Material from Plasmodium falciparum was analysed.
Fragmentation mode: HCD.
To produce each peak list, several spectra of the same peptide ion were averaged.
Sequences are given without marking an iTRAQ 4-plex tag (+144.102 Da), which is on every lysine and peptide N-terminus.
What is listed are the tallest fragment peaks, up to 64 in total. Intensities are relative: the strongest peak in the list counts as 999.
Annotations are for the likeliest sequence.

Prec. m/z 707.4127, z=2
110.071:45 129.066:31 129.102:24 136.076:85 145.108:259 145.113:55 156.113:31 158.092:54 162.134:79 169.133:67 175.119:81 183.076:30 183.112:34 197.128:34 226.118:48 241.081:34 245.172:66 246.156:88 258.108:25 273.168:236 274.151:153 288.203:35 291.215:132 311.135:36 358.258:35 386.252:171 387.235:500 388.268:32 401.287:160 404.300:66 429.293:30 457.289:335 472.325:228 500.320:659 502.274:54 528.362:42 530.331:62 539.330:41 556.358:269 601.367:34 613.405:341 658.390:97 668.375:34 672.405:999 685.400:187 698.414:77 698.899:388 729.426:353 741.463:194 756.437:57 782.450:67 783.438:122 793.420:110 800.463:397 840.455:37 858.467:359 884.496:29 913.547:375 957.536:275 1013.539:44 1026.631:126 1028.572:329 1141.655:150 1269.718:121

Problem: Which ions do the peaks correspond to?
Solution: y1 +R = 175.12; y2 +L = 288.20; y3 +I = 401.29; y4 +E = 530.33; y5 +Q = 658.39; y6 +A = 729.43; y7 +E = 858.47; y8 +V = 957.54; y9 +A = 1028.57; y10 +I = 1141.66; b1 +Q = 273.17; b2 +I = 386.25; b3 +A = 457.29; b4 +V = 556.36; b5 +E = 685.40; b6 +A = 756.44; b7 +Q = 884.50; b8 +E = 1013.54; y1-NH3 = 158.09; y7-H2O = 840.46; b4-NH3 = 539.33; b5-NH3 = 668.38; a1 = 245.17; a2 = 358.26; a3 = 429.29; a4 = 528.36; precursor-NH3^2 = 698.90; internal-QE = 258.11; tag ion = 145.11

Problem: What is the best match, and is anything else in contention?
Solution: QIAVEAQEILR
Certainty: very strong

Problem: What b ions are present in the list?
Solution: b1, b2, b3, b4, b5, b6, b7 and b8.

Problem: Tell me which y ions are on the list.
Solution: y1, y2, y3, y4, y5, y6, y7, y8, y9 and y10.

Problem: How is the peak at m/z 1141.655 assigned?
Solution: For m/z 1141.655, the assignment is y10: the last 10 residues (IAVEAQEILR), charge 1+.